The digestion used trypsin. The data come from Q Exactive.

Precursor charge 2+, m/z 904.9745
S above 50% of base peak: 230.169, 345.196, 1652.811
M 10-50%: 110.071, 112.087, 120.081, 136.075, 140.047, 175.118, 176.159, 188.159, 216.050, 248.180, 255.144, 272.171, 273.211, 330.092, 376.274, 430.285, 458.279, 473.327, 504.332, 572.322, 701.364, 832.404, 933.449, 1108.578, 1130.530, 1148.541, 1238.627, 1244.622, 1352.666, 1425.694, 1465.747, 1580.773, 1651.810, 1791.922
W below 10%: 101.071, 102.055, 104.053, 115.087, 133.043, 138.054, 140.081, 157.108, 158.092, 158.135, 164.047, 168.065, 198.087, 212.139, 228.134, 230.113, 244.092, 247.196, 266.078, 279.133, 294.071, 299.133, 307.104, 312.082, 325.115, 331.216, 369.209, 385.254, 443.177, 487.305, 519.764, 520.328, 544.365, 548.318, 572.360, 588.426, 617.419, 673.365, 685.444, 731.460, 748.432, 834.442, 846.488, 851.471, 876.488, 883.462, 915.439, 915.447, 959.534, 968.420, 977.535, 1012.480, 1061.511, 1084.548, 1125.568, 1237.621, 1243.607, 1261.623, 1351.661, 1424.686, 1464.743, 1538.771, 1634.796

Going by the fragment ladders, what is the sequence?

Precursor m/z = 904.9745, charge = 2+, neutral mass = 1807.934 Da.

Reading the y ions from the C-terminus, with water plus a proton (19.018) as the start:
y1 175.118: +156.100 = R
y2 272.171: +97.053 = P
y3 385.254: +113.083 = L/I
y4 548.318: +163.064 = Y
y6 748.432: +200.114 = a mass that would fit L/I + S, or T + V
y7 876.488: +128.056 = Q
y8 977.535: +101.047 = T
y9 1108.578: +131.043 = M
y10 1237.621: +129.043 = E
y11 1351.661: +114.040 = N
y12 1464.743: +113.082 = L/I
Beyond the last y ion, up to the whole peptide (MH+): 344.20 = D with the terminal +229.16

Start at 1.007 (a proton) and follow the b series from the N-terminus:
b1 345.196: +344.189 = D with the terminal +229.16
b2 458.279: +113.083 = L/I
b3 572.322: +114.043 = N
b4 701.364: +129.042 = E
b5 832.404: +131.040 = M
b6 933.449: +101.045 = T
b7 1061.511: +128.062 = Q
b8 1148.541: +87.030 = S
b9 1261.623: +113.082 = L/I
b10 1424.686: +163.063 = Y
From the last b ion to the whole peptide (MH+ - H2O): 366.25 = an unassigned stretch

The matching sequence is [TMT6plex]-DINEMTQSIYIPR, which has a calculated mass of 1807.934 Da. The masses do not tell L from I, so that choice is not read from the ladders.

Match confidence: 99%
Fragment assignments: 230.169 -> cleaved tag | 345.196 -> b1 | 272.171 -> y2 | 136.075 -> Imm-Y | 255.144 -> y2-NH3 | 175.118 -> y1 | 1130.530 -> b8-H2O | 701.364 -> b4 | 832.404 -> b5 | 1148.541 -> b8 | 458.279 -> b2 | 430.285 -> a2 | 1108.578 -> y9 | 933.449 -> b6 | 572.322 -> b3 | 112.087 -> Imm-R-NH3 | 1351.661 -> y11 | 101.071 -> Imm-Q | 158.092 -> y1-NH3 | 977.535 -> y8 | 385.254 -> y3 | 673.365 -> a4 | 1464.743 -> y12 | 548.318 -> y4 | 104.053 -> Imm-M | 1061.511 -> b7 | 959.534 -> y8-H2O | 1424.686 -> b10 | 876.488 -> y7 | 102.055 -> Imm-E | 748.432 -> y6 | 1237.621 -> y10 | 915.447 -> b6-H2O | 1261.623 -> b9 | 1243.607 -> b9-H2O | 157.108 -> y1-H2O